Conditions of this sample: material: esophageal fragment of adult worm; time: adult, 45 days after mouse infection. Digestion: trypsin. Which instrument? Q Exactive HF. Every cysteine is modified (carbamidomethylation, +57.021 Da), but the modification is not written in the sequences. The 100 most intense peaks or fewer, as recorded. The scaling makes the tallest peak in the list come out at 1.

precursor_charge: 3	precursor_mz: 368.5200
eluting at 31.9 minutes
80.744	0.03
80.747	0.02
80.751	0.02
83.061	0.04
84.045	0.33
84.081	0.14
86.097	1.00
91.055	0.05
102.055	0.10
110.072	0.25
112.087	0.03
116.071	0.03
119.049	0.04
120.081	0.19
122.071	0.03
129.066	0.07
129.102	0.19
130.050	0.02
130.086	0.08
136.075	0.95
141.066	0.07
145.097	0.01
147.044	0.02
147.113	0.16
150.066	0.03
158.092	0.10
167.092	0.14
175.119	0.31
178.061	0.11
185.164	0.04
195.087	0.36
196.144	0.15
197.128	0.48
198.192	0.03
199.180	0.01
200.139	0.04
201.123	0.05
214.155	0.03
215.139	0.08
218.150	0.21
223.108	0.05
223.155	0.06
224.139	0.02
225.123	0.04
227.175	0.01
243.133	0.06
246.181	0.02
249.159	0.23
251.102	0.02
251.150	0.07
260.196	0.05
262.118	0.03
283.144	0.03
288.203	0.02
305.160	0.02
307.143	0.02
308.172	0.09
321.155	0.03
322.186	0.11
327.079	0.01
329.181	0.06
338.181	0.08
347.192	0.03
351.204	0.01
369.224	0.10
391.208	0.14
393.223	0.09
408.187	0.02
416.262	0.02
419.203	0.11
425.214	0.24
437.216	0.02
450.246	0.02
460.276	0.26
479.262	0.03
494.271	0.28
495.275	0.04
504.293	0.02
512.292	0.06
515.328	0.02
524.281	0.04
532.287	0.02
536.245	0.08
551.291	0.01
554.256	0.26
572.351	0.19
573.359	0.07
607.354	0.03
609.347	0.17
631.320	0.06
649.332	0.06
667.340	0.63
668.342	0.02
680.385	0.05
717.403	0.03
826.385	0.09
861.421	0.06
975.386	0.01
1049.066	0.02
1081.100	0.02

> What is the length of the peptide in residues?
It has 9 residues.

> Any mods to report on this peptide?
No reportable modification.

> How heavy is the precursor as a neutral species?
The m/z less the proton mass (1.00728), all multiplied by 3, is 1102.538 Da.

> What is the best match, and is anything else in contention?
ELGHLESYR
Certainty: confident, 99%

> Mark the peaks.
84.045 E-H2O immonium
86.097 L/I immonium
102.055 a1
110.072 H immonium
112.087 R-NH3 immonium
136.075 Y immonium
158.092 y1-NH3
167.092 internal-GH-CO
175.119 y1
195.087 internal-GH
215.139 a2
223.108 internal-SY-CO
223.155 internal-HL-CO
225.123 b2-H2O
243.133 b2
251.102 internal-SY
251.150 internal-HL
308.172 internal-LGH
321.155 y2-NH3
338.181 y2
408.187 y3-NH3
419.203 b4-H2O
425.214 y3
437.216 b4
532.287 b5-H2O
536.245 y4-H2O
554.256 y4
649.332 y5-H2O
667.340 y5
668.342 y5 iso1
861.421 y7

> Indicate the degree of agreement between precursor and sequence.
Calculation gives m/z 368.5209, hence an error of -2.3 ppm.

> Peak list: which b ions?
b2 and b4.

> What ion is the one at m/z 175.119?
The ion y1 accounts for m/z 175.119: the last residue (R), charge 1+.